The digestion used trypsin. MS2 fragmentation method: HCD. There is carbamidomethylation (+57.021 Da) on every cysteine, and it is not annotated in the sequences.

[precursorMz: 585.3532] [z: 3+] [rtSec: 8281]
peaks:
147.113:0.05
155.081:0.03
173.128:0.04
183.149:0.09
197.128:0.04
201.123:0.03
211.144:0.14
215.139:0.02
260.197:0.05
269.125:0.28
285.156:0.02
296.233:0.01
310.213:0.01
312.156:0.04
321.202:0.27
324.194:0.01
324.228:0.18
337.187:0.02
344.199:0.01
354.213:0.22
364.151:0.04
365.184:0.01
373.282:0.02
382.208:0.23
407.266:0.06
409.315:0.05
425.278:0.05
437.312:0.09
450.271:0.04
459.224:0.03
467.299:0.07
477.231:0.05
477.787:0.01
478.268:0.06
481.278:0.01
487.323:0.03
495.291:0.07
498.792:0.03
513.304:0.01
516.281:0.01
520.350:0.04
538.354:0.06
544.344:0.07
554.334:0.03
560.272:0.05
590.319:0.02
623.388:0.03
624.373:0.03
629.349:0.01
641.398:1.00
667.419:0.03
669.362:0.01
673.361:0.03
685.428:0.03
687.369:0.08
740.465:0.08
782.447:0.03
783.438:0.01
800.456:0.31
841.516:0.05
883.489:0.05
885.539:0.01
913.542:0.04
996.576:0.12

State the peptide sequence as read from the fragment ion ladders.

Since the precursor at m/z 585.3532 has charge 3+, its neutral mass is 1753.038 Da.

The y series is read from the C-terminus and starts from water plus a proton (19.018):
y1 147.113: +128.095 = K
y2 260.197: +113.084 = L/I
y3 373.282: +113.085 = L/I
y4 487.323: +114.041 = N
y5 544.344: +57.021 = G
y6 641.398: +97.054 = P
y7 740.465: +99.067 = V
y8 841.516: +101.051 = T
Last y -> MH+ (whole peptide): 912.53 = a stretch of undetermined residues

In the b series, reading runs from the N-terminus and begins at a proton (1.007):
b2 211.144: +210.137 = a gap consistent with L/I + P
b3 324.228: +113.084 = L/I
b4 437.312: +113.084 = L/I
b5 538.354: +101.042 = T
b6 685.428: +147.074 = F
b7 800.456: +115.028 = D
b8 913.542: +113.086 = L/I

That gives [gap 210.137]LLTFDLTVPGNLLK; these steps do not settle the rest. Read L as L or I.

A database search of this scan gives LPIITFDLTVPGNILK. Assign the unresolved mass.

LP weighs 210.137, for the gap of 210.137.
Calculated mass 1753.039 Da; observed 1753.038 Da.

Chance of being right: 99%
What each peak is:
  147.113 y1
  155.081 PG internal
  173.128 TV-28 internal
  183.149 a2
  197.128 VP internal
  201.123 TV internal
  211.144 b2
  215.139 IT internal
  260.197 y2
  269.125 PGN internal
  285.156 GNI internal
  296.233 a3
  321.202 y6(2+)
  324.228 b3
  364.151 TFD internal
  373.282 y3
  382.208 PGNI internal
  409.315 a4
  425.278 PIIT internal
  437.312 b4
  477.231 ITFD internal
  487.323 y4
  495.291 PGNIL internal
  520.350 b5-18
  538.354 b5
  544.344 y5
  624.373 y6-17
  641.398 y6
  667.419 b6-18
  685.428 b6
  687.369 PIITFD internal
  740.465 y7
  782.447 b7-18
  800.456 b7
  841.516 y8
  885.539 a8
  913.542 b8
  996.576 b9-18